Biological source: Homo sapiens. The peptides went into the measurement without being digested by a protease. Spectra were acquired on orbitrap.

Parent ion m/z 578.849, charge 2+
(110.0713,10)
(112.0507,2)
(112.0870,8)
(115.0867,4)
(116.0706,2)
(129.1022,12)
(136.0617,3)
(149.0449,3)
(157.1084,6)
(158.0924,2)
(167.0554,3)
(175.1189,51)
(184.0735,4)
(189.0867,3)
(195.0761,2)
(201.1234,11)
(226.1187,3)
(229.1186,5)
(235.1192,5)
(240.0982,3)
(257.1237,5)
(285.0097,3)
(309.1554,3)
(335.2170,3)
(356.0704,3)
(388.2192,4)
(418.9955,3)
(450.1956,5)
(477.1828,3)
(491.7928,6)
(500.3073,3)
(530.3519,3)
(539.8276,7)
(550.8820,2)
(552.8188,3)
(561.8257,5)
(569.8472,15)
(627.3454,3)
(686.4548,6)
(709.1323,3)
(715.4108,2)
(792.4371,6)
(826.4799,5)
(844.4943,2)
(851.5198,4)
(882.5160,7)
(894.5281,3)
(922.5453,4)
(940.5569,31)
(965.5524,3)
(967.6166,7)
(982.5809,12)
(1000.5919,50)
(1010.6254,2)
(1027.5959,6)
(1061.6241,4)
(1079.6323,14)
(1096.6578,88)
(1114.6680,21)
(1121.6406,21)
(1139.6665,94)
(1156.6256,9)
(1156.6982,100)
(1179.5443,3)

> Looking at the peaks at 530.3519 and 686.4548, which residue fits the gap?
Measured gap 156.1029 versus residue mass 156.1011: a match to arginine (R).

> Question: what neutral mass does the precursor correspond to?
Evaluating 2 × (m/z − 1.00728) gives 1155.683 Da.

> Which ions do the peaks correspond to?
y1 +R 175.12 | y4 +AKR 530.35 | y5 +R 686.45 | b2 +EV 229.12 | b5 +LER 627.35 | b7 +AK 826.48 | b8 +R 982.58 | b8^2 491.79 | y1-H2O 157.11 | y1-NH3 158.09 | y5-NH3^2 335.22 | y8-NH3 1010.63 | b8-NH3 965.55 | a2 201.12 | parent-H2O^2 569.85 | parent 1156.70 | immonium R-NH3 112.09

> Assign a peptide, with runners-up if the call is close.
EVLERAKRR
Probability correct: 0.99